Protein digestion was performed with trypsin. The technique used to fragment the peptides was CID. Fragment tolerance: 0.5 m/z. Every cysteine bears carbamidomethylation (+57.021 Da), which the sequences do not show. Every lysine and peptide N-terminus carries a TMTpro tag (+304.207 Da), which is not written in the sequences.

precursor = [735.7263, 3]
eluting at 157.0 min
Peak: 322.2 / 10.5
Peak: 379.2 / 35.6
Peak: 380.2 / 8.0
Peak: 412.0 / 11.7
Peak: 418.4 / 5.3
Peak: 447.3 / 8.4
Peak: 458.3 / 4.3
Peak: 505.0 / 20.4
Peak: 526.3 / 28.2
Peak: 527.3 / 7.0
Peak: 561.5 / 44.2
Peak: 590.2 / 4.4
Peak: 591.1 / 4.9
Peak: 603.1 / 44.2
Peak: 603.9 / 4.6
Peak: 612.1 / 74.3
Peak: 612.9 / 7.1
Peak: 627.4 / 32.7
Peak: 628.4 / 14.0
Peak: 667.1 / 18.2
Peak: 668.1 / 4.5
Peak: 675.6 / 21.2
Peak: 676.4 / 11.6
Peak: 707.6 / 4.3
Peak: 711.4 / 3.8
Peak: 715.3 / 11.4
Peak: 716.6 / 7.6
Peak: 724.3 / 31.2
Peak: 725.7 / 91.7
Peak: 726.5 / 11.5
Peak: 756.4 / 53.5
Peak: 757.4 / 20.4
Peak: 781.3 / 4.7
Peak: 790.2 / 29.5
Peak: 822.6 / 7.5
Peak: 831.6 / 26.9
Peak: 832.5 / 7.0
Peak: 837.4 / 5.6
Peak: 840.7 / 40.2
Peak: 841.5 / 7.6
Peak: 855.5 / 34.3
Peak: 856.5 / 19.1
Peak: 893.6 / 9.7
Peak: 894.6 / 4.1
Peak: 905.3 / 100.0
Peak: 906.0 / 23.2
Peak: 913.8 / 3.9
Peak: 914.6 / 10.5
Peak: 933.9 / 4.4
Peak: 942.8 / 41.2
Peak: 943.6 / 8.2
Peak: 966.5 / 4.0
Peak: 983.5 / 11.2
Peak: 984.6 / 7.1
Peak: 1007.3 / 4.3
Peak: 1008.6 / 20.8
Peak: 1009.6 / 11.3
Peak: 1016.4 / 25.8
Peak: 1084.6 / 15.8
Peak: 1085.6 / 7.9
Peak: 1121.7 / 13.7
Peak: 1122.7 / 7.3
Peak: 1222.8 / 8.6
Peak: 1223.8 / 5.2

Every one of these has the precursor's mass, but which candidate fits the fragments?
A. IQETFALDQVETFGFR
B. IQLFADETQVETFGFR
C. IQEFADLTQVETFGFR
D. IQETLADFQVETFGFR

C
Compare the matched b and y ions: 12 for A, 12 for B, 15 for C and 12 for D.

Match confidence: 99%
Annotation: 322.2 (y2); 379.2 (y3); 526.3 (y4); 627.4 (y5); 756.4 (y6); 855.5 (y7); 983.5 (y8); 1084.6 (y9); 418.4 (b1); 675.6 (b3); 822.6 (b4); 412.0 (b4^2+); 893.6 (b5); 447.3 (b5^2+); 1008.6 (b6); 505.0 (b6^2+); 1121.7 (b7); 561.5 (b7^2+); 1222.8 (b8); 612.1 (b8^2+); 725.7 (b10^2+); 790.2 (b11^2+); 840.7 (b12^2+); 942.8 (b14^2+); 1016.4 (b15^2+); 837.4 (y7-18); 966.5 (y8-17); 603.1 (b8-18^2+); 667.1 (b9-18^2+); 831.6 (b12-18^2+); 905.3 (b13-18^2+); 380.2 (y3 13C); 527.3 (y4 13C); 628.4 (y5 13C); 676.4 (b3 13C); 757.4 (y6 13C); 856.5 (y7 13C); 984.6 (y8 13C); 1009.6 (b6 13C); 1085.6 (y9 13C); 1122.7 (b7 13C); 1223.8 (b8 13C)